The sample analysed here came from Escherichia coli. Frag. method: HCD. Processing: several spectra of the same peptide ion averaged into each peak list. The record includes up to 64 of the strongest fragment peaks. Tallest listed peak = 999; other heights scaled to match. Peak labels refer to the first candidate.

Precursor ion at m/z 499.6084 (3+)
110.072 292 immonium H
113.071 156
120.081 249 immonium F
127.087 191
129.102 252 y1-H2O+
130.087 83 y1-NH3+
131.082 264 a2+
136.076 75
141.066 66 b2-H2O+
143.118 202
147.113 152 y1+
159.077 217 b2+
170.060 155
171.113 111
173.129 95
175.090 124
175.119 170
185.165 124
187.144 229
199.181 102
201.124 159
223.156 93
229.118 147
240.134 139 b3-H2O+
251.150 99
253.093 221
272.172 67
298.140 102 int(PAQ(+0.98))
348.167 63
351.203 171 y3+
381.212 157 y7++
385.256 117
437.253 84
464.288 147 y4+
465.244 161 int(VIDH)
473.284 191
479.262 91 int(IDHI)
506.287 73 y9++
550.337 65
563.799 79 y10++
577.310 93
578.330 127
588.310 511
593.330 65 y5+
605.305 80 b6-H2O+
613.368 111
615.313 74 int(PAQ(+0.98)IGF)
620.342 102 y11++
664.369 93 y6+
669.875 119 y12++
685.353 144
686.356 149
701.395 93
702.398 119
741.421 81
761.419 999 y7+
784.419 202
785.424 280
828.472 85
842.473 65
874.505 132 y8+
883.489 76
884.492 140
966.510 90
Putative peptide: GTVIDHIPAQ(+0.98)IGFK (prob. 0.99)
Formula: C69H109N17O20; Monoisotopic mass: 1495.8035 Da; Share of listed intensity explained: 45%; Protein match: Aspartate carbamoyltransferase regulatory chain (pyrI, P0A7F3); Protein positions: 15-28; Taxon: Escherichia coli